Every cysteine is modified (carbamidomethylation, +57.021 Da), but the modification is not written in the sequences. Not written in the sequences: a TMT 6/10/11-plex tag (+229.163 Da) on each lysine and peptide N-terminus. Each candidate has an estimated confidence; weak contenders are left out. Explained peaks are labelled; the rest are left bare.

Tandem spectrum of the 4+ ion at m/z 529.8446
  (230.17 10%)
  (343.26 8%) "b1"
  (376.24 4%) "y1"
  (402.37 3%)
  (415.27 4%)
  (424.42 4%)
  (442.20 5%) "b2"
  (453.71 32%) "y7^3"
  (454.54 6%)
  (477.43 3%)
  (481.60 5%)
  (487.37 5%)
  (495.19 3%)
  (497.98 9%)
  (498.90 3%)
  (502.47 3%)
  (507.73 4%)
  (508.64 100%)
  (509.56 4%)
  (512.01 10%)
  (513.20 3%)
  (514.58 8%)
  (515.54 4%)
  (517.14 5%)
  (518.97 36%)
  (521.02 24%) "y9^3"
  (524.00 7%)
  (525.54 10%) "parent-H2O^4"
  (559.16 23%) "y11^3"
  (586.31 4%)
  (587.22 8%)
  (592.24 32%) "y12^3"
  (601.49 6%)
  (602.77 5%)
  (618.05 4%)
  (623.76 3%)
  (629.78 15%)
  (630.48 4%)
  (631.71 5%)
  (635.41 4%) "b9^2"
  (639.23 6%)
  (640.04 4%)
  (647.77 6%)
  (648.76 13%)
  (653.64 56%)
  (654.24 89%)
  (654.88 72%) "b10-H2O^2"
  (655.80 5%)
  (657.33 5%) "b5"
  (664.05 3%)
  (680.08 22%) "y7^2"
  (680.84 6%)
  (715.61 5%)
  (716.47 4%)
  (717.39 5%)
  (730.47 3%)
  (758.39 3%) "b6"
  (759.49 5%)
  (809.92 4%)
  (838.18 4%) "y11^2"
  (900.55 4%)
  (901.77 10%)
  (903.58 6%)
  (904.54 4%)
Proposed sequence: LVGGTTPGKGGKK
Conf.: almost certain
Molecular formula: C84[13C]16H174N20[15N]4O24
Error: -2.7 ppm
Intensity explained: 32%
Cleavages seen: 7 of 12
Species: Rattus norvegicus
Stretches of unproven order: P7-K9, G10-K12

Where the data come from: The analysed material came from Rattus norvegicus. Experimental condition: strain: Han Wistar (RjHan:WI); time: 12 weeks on diet; diet: CDAA and CSAA animals mixed in one TMT plex. The peptides result from digestion with trypsin. For these measurements the instrument was Orbitrap Fusion Lumos and fragmentation was done by CID. The fragment scans are low resolution (about ±0.5 m/z).